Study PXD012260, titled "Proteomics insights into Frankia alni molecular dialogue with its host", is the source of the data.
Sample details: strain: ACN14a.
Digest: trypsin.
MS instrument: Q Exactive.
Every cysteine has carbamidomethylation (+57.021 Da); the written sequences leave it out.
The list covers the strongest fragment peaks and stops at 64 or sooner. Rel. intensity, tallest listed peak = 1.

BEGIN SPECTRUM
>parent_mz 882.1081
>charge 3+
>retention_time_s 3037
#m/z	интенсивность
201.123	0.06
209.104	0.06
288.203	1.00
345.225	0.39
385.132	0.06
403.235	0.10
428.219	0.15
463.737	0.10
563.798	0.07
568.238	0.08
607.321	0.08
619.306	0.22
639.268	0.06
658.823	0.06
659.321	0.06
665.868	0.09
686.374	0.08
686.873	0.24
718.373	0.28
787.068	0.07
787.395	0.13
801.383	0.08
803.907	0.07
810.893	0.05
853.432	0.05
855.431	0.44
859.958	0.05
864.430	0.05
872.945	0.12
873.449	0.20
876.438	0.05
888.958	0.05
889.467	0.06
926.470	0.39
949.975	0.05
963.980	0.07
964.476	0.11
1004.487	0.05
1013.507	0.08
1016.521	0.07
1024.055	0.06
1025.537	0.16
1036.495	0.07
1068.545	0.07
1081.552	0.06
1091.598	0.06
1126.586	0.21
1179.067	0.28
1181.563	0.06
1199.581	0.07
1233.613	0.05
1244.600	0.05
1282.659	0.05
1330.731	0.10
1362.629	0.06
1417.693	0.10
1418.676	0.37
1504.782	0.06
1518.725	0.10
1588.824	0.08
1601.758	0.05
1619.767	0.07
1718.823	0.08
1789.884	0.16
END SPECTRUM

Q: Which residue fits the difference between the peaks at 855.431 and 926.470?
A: Observed difference: 71.039. Matching residue: alanine (A). Residue mass: 71.037.

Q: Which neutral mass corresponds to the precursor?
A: 2643.302 Da, found by subtracting 1.00728 from the m/z and multiplying the difference by 3.

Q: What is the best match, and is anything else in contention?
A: GVEPTGERIEMYGVTVAHVTDDLR, 99%

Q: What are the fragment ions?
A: y2 = 288.203, y7 = 855.431, y8 = 926.470, y6 = 718.373, b22++ = 1179.067, y5 = 619.306, y10 = 1126.586, y9 = 1025.537, b17 = 1789.884, y7++ = 428.219, b18++ isotope = 964.476, y8++ = 463.737, y3 = 403.235, b14 = 1518.725, b19++ = 1013.507, b15-H2O++ = 801.383, b16 = 1718.823, b18++ = 963.980, b11 = 1199.581, b15 = 1619.767, b10 = 1068.545, y10++ = 563.798, b11-H2O = 1181.563, b12 = 1362.629, int. AH = 209.104, int. VT = 201.123, precursor-NH3+++ = 876.438, y12 = 1282.659, b19-H2O++ = 1004.487, y22++ = 1244.600, b15-H2O = 1601.758

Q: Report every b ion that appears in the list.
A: b10, b11, b12, b14, b15, b16, b17, b18, b19 and b22.

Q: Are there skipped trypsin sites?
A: missed=1; after R8.

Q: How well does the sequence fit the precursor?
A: By calculation the m/z is 882.1060, which means an error of +2.3 ppm.